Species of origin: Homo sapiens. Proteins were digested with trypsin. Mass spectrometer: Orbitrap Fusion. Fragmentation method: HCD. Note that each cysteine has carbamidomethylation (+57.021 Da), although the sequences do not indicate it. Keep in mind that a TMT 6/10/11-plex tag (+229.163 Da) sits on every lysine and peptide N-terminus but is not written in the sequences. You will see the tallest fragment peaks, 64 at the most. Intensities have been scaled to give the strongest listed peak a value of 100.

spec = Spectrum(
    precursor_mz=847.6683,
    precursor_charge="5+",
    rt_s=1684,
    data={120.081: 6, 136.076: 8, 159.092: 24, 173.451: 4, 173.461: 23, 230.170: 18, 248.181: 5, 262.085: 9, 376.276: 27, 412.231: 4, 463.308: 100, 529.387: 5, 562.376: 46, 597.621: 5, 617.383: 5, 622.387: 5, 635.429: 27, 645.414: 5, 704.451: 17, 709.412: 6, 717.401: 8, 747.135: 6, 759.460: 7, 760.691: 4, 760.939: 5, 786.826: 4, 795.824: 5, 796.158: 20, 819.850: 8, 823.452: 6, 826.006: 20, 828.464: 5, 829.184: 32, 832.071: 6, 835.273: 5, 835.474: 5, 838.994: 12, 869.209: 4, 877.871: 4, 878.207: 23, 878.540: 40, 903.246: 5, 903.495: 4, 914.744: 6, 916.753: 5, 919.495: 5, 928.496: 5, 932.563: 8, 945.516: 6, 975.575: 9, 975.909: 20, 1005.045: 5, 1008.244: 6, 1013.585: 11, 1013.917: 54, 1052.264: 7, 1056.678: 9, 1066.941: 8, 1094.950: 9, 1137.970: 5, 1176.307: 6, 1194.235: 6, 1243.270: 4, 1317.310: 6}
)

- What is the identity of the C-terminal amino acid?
  Lysine, written K.

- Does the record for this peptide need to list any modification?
  Yes, namely oxidation on M23.

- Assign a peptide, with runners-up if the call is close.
  LKKPDQAIKGDQFVFYEDWGENM(+15.99)VSK (confidence 0.99)

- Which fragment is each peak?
  y1 376.276, y2 463.308, y3 562.376, y4 709.412, y5 823.452, y5++ 412.231, b3++ 529.387, b5++ 635.429, b11+++ 704.451, b12+++ 747.135, b13+++ 796.158, b14++ 1243.270, b14+++ 829.184, b15+++ 878.207, b16+++ 932.563, b17+++ 975.575, b18+++ 1013.917, b20+++ 1094.950, b21+++ 1137.970, y4-CH4SO 645.414, y5-CH4SO 759.460, y7-CH4SO 945.516, internal-NM(+15.99) 262.085, immonium F 120.081, immonium Y 136.076, immonium W 159.092, tag ion 230.170, b15+++ M+1 878.540, b17+++ M+1 975.909